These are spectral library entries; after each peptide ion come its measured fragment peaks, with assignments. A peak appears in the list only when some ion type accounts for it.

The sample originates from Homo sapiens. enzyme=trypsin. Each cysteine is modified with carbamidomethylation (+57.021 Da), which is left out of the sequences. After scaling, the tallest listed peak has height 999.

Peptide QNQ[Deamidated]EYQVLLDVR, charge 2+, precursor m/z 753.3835
136.076   190 (immonium Y)
175.119   189 (y1)
225.098   86 (b2-H2O)
226.083   194 (b2-NH3)
243.108   118 (b2)
244.093   61 (int NQ[Deamidated])
274.188   999 (y2)
292.130   55 (int YQ)
354.138   123 (b3-H2O)
355.123   217 (b3-NH3)
372.152   62 (b3)
389.214   162 (y3)
483.181   112 (b4-H2O)
484.167   226 (b4-NH3)
502.299   183 (y4)
615.384   481 (y5)
646.252   45 (b5-H2O)
647.236   61 (b5-NH3)
714.452   482 (y6)
774.302   75 (b6-H2O)
825.487   142 (y7-NH3)
842.509   570 (y7)
873.373   88 (b7-H2O)
1005.573   734 (y8)
1134.615   457 (y9)
1214.572   113 (b10-H2O)
1263.668   334 (y10)
ID confidence: 98%

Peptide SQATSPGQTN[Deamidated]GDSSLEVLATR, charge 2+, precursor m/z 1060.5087
155.082   16 (int PG)
173.092   18 (int AT)
175.119   41 (y1)
199.072   12 (b2-NH3)
216.098   177 (b2)
224.103   12 (int SPG-H2O)
242.114   38 (int SPG)
276.167   86 (y2)
283.140   82 (int PGQ)
287.135   134 (b3)
347.204   83 (y3)
370.173   59 (b4-H2O)
384.189   27 (int PGQT)
388.183   33 (b4)
457.203   83 (b5-H2O)
460.288   96 (y4)
475.212   23 (b5)
499.215   75 (int PGQTN[Deamidated])
559.356   72 (y5)
688.401   58 (y6)
801.481   23 (y7)
814.402   44 (y16-H2O++)
888.517   80 (y8)
975.547   324 (y9)
1072.568   22 (y10-H2O)
1090.573   127 (y10)
1147.593   346 (y11)
1262.624   244 (y12)
1345.661   21 (y13-H2O)
1363.668   361 (y13)
1473.714   27 (y14-H2O)
1474.705   41 (y14-NH3)
1491.729   33 (y14)
1548.750   149 (y15)
1627.802   27 (y16-H2O)
1628.782   187 (y16-NH3)
1645.803   999 (y16)
1715.818   41 (y17-NH3)
1732.835   170 (y17)
1904.917   24 (y19)
ID confidence: 99%

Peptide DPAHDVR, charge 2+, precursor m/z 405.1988
158.092   147 (y1-NH3)
175.119   732 (y1)
185.091   332 (a2)
213.088   180 (b2)
274.187   902 (y2)
299.159   172 (y5++)
389.216   262 (y3)
421.184   159 (b4)
526.273   999 (y4)
536.208   54 (b5)
597.311   549 (y5)
694.365   500 (y6)
ID confidence: 99%